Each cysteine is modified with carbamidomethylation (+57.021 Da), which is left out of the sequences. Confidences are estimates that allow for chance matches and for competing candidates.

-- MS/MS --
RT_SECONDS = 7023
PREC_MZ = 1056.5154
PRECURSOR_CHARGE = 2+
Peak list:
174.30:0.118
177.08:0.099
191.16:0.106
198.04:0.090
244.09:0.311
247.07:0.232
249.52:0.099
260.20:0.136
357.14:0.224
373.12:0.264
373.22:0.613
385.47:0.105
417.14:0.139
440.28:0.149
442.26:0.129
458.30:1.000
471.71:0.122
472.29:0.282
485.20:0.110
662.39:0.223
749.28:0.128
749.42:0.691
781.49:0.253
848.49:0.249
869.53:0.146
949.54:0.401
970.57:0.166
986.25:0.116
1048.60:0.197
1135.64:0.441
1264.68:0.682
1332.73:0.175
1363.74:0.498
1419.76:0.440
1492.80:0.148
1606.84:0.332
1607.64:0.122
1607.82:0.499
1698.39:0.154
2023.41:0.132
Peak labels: {"NE internal": 244.09, "b2": 247.07, "y2": 260.20, "b4-18": 417.14, "y4-18": 440.28, "y4": 458.30, "y6": 662.39, "b7": 749.28, "y7": 749.42, "y8": 848.49, "y9": 949.54, "y10": 1048.60, "y11": 1135.64, "y12": 1264.68, "y13": 1363.74, "y14": 1492.80, "y15": 1606.84}
Peptide matches: {"MDSTANEVESVTVSGFPTLK": 0.99}
Precursor mass error: +3.3 ppm | Matched intensity: 57% | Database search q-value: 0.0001 | From protein: Protein disulfide-isomerase (LOC115582785, A0A671XCS0) | Residues: 462-481 | Order not shown by the fragments: M1-D2, S3-A5, G15-F16, P17-T18, L19-K20

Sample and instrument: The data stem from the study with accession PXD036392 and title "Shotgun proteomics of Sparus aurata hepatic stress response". Sample organism: Sparus aurata. Conditions of this sample: material: liver; trial: net handling; time: 45 days. Digestion of the proteins employed trypsin. Analysis was carried out on Q Exactive.